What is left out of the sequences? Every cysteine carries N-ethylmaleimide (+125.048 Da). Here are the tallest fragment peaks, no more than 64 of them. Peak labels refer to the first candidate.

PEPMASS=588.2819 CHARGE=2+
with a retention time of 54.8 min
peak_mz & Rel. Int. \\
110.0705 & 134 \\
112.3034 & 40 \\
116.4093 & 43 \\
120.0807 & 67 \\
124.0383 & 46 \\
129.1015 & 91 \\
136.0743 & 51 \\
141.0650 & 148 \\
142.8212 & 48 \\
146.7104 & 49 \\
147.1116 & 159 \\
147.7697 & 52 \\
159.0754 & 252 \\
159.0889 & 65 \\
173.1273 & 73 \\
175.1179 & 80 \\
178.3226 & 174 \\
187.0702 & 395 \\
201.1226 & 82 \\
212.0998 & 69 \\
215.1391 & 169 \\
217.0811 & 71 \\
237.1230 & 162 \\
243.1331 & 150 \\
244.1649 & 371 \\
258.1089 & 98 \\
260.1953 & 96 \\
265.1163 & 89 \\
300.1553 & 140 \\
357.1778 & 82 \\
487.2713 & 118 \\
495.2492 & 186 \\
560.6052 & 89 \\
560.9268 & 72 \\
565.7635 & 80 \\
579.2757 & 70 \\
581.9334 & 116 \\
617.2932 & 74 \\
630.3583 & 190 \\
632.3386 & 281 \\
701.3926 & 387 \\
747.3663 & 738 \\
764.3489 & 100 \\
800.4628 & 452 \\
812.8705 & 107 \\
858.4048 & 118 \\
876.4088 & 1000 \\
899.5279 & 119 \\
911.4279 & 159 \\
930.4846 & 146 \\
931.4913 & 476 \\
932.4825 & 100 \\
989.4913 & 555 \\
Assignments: y1 = 147.11, y2 = 260.20, y5 = 632.34, y6 = 747.37, y7 = 876.41, y8 = 989.49, y8^2 = 495.25, b2 = 187.07, b3 = 300.16, y1-18 = 129.10, y7-18 = 858.40, a2 = 159.08, precursor-18^2 = 579.28, internal EI-28 = 215.14, internal EI = 243.13, W immonium = 159.09
Possible peptides:
1) GEIEDGWELK [65%]
2) GELEDGWELK [30%]
3) ADLEDWLGEK [5%]
Precursor neutral mass: 1174.549 Da

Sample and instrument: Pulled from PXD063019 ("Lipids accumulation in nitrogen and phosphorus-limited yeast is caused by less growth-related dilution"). Species listed for the study: Yarrowia lipolytica and Rhodotorula toruloides. Conditions of this sample: strain: IFO0880; material: cells; method: label-free data-dependent acquisition, Orbitrap Fusion Lumos. Enzymatic digestion was performed using trypsin. Dissociation method: HCD.